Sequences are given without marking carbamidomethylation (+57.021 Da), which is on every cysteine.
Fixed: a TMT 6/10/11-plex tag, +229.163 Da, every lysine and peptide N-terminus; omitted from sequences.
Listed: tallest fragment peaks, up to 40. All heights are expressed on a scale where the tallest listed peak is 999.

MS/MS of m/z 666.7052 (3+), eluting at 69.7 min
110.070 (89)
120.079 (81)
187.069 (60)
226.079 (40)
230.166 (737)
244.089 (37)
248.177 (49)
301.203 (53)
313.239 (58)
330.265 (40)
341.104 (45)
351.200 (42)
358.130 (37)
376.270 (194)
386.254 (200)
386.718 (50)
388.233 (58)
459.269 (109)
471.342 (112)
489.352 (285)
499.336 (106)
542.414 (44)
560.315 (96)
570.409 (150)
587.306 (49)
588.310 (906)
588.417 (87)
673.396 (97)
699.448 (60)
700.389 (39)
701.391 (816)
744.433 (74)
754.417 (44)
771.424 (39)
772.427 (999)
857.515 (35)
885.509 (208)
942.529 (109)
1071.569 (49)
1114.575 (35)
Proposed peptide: ASAELALGENNE[-18.0106]VLK (85%)
Modifications: dehydration on E12
Molecular formula: C82[13C]8H150N20[15N]2O28
Calculated monoisotopic mass: 1997.1199 Da
Mass error: -13.1 ppm
Intensity explained: 85%
Precursor neutral mass: 1997.094 Da
Residues whose order the peaks leave open: none
Fragment matches:
376.270  y1
489.352  y2
588.417  y3
699.448  y4
301.203  b1
388.233  b2
459.269  b3
588.310  b4
701.391  b5
772.427  b6
885.509  b7
942.529  b8
1071.569  b9
471.342  y2-18
570.409  y3-18
754.417  b6-18
560.315  a4
673.396  a5
744.433  a6
857.515  a7
187.069  GE internal
226.079  NE[-18.0106] internal
244.089  EN internal
358.130  ENN internal
230.166  whole tag

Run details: Sampled organism(s): Mus musculus. Experimental condition: run type: fraction series; material: striatum; mixed conditions: vehicle + L-dopa and sitagliptin + L-dopa; fraction: fraction 11. Peptides were generated by digestion with trypsin. For these measurements the instrument was Orbitrap Exploris 240 and fragmentation was done by HCD.